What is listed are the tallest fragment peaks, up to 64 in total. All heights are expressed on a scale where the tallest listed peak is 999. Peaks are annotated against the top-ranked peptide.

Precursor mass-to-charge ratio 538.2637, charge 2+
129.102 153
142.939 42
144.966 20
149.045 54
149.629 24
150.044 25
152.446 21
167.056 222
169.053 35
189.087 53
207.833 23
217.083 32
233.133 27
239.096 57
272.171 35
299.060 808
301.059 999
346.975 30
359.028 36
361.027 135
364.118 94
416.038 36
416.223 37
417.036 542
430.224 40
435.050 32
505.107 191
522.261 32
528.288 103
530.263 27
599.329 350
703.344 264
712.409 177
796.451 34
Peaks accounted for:
m/z 272.17: y2 +PR
m/z 528.29: y4 +QQ
m/z 599.33: y5 +A
m/z 712.41: y6 +I
m/z 430.22: y7^2 +M(+15.99)
m/z 217.08: b2 +SE
m/z 364.12: b3 +M(+15.99)
m/z 189.09: a2
Proposed peptides:
1) SEM(+15.99)IAQQPR 0.99
PTMs: oxidation on M3; Formula: C43H74N14O16S; Bond coverage: 5 of 8; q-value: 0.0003; Neutral mass: 1074.513 Da; Stretches of unproven order: S1-E2, P8-R9

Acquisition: Organisms in this study: Spodoptera frugiperda and Trichoplusia ni. Experimental condition: strain: High Five; material: cells; extract: tryptic peptides, high pH reversed-phase prefractionated; method: MaxQuant Andromeda peak list, HCD FTMS. Digested with trypsin. Fragment peaks have been charge-reduced to 1+ wherever their charge could be determined.